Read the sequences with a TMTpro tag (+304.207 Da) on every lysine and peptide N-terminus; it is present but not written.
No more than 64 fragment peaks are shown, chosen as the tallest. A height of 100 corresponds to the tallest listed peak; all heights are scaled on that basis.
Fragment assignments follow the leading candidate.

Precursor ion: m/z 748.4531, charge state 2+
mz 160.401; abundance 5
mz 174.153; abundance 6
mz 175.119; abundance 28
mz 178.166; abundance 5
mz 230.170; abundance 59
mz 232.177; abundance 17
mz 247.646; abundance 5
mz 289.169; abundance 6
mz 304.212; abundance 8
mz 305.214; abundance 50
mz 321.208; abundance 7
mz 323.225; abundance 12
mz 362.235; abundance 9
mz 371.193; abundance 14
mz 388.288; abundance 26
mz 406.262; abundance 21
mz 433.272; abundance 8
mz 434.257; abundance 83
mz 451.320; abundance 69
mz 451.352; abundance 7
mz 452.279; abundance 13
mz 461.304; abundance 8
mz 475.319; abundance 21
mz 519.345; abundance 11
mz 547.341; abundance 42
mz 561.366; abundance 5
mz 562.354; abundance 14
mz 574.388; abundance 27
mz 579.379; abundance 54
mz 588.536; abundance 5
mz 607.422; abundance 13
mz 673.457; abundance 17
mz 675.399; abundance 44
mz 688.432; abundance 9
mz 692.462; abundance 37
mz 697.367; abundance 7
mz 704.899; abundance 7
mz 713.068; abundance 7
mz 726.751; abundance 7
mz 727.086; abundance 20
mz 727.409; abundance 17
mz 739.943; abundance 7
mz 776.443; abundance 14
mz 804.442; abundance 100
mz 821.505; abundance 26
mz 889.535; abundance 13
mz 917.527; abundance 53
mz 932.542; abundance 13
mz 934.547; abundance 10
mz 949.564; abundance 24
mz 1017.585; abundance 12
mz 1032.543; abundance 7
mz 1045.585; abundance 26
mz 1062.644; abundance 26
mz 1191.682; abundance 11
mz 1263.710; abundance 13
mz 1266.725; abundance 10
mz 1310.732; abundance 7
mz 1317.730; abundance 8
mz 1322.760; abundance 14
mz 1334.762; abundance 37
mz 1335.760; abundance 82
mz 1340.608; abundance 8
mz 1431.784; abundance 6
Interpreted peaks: y1 +K (451.320); y2 +Q (579.379); y3 +I (692.462); y4 +E (821.505); y5 +Q (949.564); y6 +I (1062.644); b1 +E (434.257); b2 +I (547.341); b3 +Q (675.399); b4 +E (804.442); b5 +I (917.527); b6 +Q (1045.585); y2-18 (561.366); y2-17 (562.354); y5-17 (932.542); a1 (406.262); a2 (519.345); a4 (776.443); a5 (889.535); a6 (1017.585); precursor-17^2+ (739.943); IQE internal (371.193); tag ion (305.214)
Best hit: EIQEIQK, 85% or ELQELQK, 15%
Mass alone cannot separate the I and L versions.
Calculated mass: 1494.8903 Da
Matched intensity: 56%
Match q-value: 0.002
Order not fixed by the main ion series: none

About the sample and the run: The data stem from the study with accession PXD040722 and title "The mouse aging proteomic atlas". The analysed material came from Mus musculus. Experimental condition: strain: C57BL/6J; genotype: wild type; mixed in run: ages 6, 15, 24 and 30 months. Peptides were generated by digestion with trypsin. The spectra were recorded on Orbitrap Fusion Lumos.